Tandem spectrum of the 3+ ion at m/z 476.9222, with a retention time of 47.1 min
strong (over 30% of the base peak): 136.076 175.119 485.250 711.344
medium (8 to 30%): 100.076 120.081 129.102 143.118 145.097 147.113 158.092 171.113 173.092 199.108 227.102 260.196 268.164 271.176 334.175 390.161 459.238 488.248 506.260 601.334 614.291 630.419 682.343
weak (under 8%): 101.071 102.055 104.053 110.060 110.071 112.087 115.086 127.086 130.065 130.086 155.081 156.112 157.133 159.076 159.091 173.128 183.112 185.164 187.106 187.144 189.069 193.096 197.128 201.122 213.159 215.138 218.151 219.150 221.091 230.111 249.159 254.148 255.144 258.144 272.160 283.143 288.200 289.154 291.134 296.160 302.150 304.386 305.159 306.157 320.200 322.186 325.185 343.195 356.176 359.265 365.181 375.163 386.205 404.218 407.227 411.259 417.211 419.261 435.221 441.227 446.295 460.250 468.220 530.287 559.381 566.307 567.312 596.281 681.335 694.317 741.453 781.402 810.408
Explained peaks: Imm-E at 102.055 | Imm-R-NH3 at 112.087 | Imm-F at 120.081 | Imm-Y at 136.076 | LG-CO internal at 143.118 | a2 at 145.097 | b2-H2O at 155.081 | y1-NH3 at 158.092 | LG internal at 171.113 | b2 at 173.092 | y1 at 175.119 | IV-CO internal at 185.164 | TL-CO internal at 187.144 | GY-CO internal at 193.096 | VP internal at 197.128 | PE-CO internal at 199.108 | IV internal at 213.159 | TL internal at 215.138 | GY internal at 221.091 | PE internal at 227.102 | TLG-H2O internal at 254.148 | b3-H2O at 268.164 | TLG internal at 272.160 | y2-NH3 at 305.159 | y2 at 322.186 | b4-H2O at 325.185 | LGY internal at 334.175 | b4 at 343.195 | y5^2 at 356.176 | TLGY internal at 435.221 | y3-NH3 at 468.220 | y3 at 485.250 | b5-H2O at 488.248 | b5 at 506.260 | y4-H2O at 596.281 | b6-H2O at 601.334 | y4 at 614.291 | y5-NH3 at 694.317 | y5 at 711.344 | y6 at 810.408
Candidate: ATLGYIVPEYFR
Confidence: 99%
Other contenders: none
Mods: none | Chemical formula: C69H101N15O18 | Error: -0.1 ppm | Explained intensity: 64% | Specificity: one end was not made by the enzyme

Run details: Sample: Prorocentrum donghaiense. Recorded for this sample: material: cells (field phytoplankton); setting: coastal sea, dinoflagellate bloom area; extract: tryptic peptides, high-pH reversed-phase fraction. Protease: trypsin. Fragmentation by HCD; spectra measured on Q Exactive HF.